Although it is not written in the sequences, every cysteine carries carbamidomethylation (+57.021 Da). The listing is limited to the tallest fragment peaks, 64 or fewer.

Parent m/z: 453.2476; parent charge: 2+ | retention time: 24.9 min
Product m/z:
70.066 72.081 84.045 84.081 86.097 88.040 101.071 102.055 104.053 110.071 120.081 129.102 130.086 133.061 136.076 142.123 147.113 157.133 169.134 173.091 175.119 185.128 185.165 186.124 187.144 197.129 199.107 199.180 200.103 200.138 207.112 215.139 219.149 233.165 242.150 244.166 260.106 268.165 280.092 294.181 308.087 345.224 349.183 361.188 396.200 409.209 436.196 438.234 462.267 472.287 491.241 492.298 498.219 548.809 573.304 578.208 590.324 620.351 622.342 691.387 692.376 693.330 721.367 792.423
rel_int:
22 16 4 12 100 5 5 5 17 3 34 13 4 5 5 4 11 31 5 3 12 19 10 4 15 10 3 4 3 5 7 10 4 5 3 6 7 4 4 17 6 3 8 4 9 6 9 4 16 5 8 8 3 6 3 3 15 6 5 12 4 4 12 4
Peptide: ALMQLSSR [secure, 99%]
Mods: none
Chemical formula: C37H68N12O12S
Precursor error: +0.7 ppm
Matched intensity: 39%
From protein: UDP-glucose:glycoprotein glucosyltransferase (PSYICH_LOCUS4125, A0A9P0GAM0)
Protein's organism: Psylliodes chrysocephalus
Peak identities: y1 +R at 175.119, y3 +SS at 349.183, y4 +L at 462.267, y5 +Q at 590.324, y6 +M at 721.367, y6(2+) at 361.188, b2 +AL at 185.128, y5-17 at 573.304, a2 at 157.133, immonium Q-17 at 84.045, immonium L/I at 86.097, immonium Q at 101.071, immonium M at 104.053

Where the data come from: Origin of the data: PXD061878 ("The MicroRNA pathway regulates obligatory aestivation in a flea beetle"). The sample was taken from Psylliodes chrysocephalus. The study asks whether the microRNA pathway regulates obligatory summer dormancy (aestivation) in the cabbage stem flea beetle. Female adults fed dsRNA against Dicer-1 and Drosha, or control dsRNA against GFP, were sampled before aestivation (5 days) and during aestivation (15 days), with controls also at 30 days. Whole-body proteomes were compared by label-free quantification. Sample details: material: whole body, adult females (pool of 4). Proteins were digested with trypsin. Fragmentation by HCD; spectra measured on Q Exactive.